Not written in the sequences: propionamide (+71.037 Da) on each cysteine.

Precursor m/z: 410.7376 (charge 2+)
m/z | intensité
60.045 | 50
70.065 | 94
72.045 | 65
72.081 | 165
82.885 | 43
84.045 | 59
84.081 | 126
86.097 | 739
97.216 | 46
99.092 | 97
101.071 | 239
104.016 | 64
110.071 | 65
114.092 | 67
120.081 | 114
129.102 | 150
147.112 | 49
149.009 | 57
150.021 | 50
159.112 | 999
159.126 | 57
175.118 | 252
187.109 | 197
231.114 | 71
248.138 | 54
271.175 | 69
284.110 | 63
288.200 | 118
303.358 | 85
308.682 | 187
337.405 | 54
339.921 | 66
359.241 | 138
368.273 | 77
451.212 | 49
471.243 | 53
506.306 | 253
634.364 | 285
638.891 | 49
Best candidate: SVQFALR
Confidence: 0.99
Theoretical neutral mass: 819.4603 Da
Share of listed intensity explained: 67%
Backbone bonds with an ion: 5 of 6
Order taken from the database: S1-V2
Marked peaks: a2 (159.112), Imm-L/I (86.097), y5 (634.364), y4 (506.306), y1 (175.118), Imm-Q (101.071), b2 (187.109), Imm-V (72.081), y3 (359.241), y2 (288.200), Imm-F (120.081), y2-NH3 (271.175), Imm-Q-NH3 (84.045), a1 (60.045)

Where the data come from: The origin of the sample is Mus musculus. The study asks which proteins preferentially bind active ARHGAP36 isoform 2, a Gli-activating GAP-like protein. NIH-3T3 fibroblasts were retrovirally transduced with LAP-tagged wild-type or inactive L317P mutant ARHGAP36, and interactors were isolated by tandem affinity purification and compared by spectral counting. Experimental condition: strain: NIH-3T3; material: fibroblast cells; treatment: retroviral transduction of ARHGAP36-LAP; time: 24 hours after transduction; medium: DMEM with 10% calf serum; extract: LAP tandem affinity purification (anti-GFP and S-protein beads), on-bead digest. Proteins were cut into peptides with trypsin.